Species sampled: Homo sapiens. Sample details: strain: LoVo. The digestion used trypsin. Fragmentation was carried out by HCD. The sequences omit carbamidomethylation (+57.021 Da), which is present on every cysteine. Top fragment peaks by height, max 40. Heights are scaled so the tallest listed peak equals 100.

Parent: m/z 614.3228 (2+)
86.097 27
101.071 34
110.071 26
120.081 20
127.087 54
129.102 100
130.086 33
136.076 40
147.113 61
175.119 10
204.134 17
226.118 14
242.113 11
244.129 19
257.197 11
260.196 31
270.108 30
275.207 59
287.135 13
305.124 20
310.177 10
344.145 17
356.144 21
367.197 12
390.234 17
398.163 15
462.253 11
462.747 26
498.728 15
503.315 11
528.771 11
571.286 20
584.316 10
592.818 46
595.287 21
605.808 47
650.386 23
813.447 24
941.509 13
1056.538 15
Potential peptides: {"[+43.0058]-KDQYFLDKK": "very strong, 99%"}
Modifications: carbamylation on the N-terminus; Molecular formula: C56H86N14O17; Theoretical neutral mass: 1226.6295 Da; Bond coverage: 8 of 8; Protein match: Structural maintenance of chromosomes protein 3 (SMC3, Q9UQE7); Species: Homo sapiens; Precursor neutral mass: 1226.631 Da
Fragment matches: y1 (147.113) | y2 (275.207) | y3 (390.234) | y4 (503.315) | y5 (650.386) | y6 (813.447) | y7 (941.509) | y8 (1056.538) | y8^2 (528.771) | b2 (287.135) | y1-H2O (129.102) | y1-NH3 (130.086) | y2-H2O (257.197) | y7-H2O^2 (462.253) | y7-NH3^2 (462.747) | b2-NH3 (270.108) | b3-NH3 (398.163) | parent-NH3^2 (605.808) | int DK (244.129) | imm. L/I (86.097) | imm. Q (101.071) | imm. F (120.081) | imm. Y (136.076)